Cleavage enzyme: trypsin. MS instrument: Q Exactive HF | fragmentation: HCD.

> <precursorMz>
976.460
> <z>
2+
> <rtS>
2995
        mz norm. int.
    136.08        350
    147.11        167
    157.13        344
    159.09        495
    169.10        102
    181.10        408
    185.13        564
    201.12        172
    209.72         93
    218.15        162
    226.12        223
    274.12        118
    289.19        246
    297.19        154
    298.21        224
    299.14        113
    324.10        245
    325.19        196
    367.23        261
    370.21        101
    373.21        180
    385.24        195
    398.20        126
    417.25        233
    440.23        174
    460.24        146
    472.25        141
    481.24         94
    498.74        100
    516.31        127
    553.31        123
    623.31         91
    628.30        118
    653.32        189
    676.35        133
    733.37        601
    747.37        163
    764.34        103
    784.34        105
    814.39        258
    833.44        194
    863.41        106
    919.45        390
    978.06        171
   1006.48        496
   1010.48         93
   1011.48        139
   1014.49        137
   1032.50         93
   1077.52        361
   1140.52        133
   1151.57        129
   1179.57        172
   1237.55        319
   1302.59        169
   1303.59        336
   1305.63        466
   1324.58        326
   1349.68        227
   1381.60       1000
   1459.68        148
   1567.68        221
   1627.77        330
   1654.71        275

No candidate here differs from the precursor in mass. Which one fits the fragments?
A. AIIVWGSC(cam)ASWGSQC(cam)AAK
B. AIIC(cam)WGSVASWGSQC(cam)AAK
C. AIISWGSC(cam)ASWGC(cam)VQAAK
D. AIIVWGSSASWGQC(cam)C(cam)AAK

The answer is C, AIISWGSC(cam)ASWGC(cam)VQAAK. Matches among the b and y ions: 6 for A, 6 for B, 19 for C and 6 for D.

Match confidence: 0.99
Identified fragments:
y1+	147.11
y2+	218.15
y3+	289.19
y4+	417.25
y5+	516.31
y6+	676.35
y7+	733.37
y8+	919.45
y9+	1006.48
y10+	1077.52
y11+	1237.55
y12+	1324.58
y13+	1381.60
y14+	1567.68
y14++	784.34
y15+	1654.71
b2+	185.13
b3+	298.21
b4+	385.24
y2-NH3+	201.12
b4-H2O+	367.23
b5-H2O+	553.31
a2+	157.13
internal SW	274.12
internal VQAA	370.21
immonium W	159.09